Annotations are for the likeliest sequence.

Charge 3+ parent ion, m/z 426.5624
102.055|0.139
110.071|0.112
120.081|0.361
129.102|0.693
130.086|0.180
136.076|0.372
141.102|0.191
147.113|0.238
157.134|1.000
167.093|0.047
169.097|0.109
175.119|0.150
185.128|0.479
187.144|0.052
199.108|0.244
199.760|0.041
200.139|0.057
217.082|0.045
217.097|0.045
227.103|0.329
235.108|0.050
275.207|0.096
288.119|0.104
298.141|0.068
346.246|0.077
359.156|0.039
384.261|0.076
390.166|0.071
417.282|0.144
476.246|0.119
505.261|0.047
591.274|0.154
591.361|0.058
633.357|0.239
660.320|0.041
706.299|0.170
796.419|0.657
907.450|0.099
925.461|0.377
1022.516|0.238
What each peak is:
147.113	y(1) +K
275.207	y(2) +K
346.246	y(3) +A
417.282	y(4) +A
633.357	y(6) +SE
796.419	y(7) +Y
925.461	y(8) +E
1022.516	y(9) +P
185.128	b(2) +AL
129.102	y(1)-H2O
130.086	y(1)-NH3
907.450	y(8)-H2O
157.134	a(2)
141.102	int(AP-CO)
169.097	int(AP)
199.108	int(PE-CO)
200.139	int(AK)
217.082	int(SE)
227.103	int(PE)
288.119	int(SEA)
298.141	int(APE)
359.156	int(SEAA)
390.166	int(PEY)
102.055	immonium E
136.076	immonium Y
Top hit: ALAPEYSEAAKK (confident, 99%)
Modifications: none
Precursor error: -0.7 ppm
Bonds covered: 9 of 11
Precursor neutral mass: 1276.665 Da
Stretches of unproven order: A1-L2, S7-E8

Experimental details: The sample comes from Schistosoma mansoni. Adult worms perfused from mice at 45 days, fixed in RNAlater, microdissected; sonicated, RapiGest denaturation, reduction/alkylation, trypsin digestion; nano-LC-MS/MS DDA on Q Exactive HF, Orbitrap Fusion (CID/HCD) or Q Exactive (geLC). Recorded for this sample: material: esophageal fragment; time: adult, 45 days after mouse infection. The protein sample was treated with trypsin for digestion.